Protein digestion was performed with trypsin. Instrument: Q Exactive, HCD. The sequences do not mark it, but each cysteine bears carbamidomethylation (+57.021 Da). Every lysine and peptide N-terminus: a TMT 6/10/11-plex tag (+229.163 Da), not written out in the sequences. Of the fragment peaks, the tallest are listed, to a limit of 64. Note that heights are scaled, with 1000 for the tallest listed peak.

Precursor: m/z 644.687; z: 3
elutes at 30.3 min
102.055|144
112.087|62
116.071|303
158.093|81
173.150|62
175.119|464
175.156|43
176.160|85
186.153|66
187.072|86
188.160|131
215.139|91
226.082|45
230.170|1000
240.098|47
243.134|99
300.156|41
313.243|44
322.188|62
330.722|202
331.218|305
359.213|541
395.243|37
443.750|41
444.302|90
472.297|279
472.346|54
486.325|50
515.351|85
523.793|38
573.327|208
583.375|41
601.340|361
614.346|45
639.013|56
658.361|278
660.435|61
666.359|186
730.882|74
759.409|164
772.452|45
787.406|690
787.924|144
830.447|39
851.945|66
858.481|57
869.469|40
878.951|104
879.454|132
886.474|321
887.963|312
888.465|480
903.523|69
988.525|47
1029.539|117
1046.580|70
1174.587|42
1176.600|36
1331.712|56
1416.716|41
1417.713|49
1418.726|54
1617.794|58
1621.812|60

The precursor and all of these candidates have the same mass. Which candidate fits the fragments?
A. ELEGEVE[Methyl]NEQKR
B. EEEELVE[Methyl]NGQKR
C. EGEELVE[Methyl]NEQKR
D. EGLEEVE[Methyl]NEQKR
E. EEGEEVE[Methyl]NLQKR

Option: A; peptide: ELEGEVE[Methyl]NEQKR.

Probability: 90%
Peak identities: Imm-E = 102.055, Imm-R-NH3 = 112.087, y1-NH3 = 158.093, y1 = 175.119, internal-EG = 187.072, internal-LE-CO = 215.139, whole tag = 230.170, internal-LE = 243.134, internal-LEG = 300.156, y3++ = 330.722, a1 = 331.218, b1 = 359.213, y4++ = 395.243, y5-NH3++ = 443.750, a2 = 444.302, b2 = 472.297, internal-QK = 486.325, y2-NH3 = 515.351, y6++ = 523.793, y7++ = 573.327, b3 = 601.340, precursor-NH3+++ = 639.013, b4 = 658.361, y3 = 660.435, y9++ = 666.359, y10++ = 730.882, a5 = 759.409, y4-NH3 = 772.452, b5 = 787.406, a6 = 858.481, b6 = 886.474, y5 = 903.523, b7 = 1029.539, y6 = 1046.580, y9 = 1331.712